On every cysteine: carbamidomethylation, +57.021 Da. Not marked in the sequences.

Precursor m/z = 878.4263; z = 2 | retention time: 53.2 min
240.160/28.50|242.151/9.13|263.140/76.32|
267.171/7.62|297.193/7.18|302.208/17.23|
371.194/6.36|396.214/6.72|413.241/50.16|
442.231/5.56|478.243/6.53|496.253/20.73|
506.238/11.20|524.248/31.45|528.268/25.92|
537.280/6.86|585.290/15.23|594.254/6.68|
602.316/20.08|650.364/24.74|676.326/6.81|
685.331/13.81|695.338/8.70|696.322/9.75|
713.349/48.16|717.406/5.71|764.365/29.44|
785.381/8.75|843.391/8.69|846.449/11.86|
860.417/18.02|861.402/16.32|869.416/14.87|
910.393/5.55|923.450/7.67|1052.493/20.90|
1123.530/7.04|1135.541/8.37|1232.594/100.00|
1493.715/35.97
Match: IQEAPAKPEEAEAEPF 75%
Ions assigned:
mz,ion
263.140,y2
1493.715,b14
869.416,parent-H2O^2
242.151,b2
371.194,b3
442.231,b4

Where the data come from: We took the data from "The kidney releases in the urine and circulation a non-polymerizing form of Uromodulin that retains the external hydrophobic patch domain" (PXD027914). The material is from Homo sapiens. Recorded for this sample: method: Orbitrap Fusion Lumos, chymotrypsin digest, EThcD. Digested with chymotrypsin. Fragmentation was done with HCD.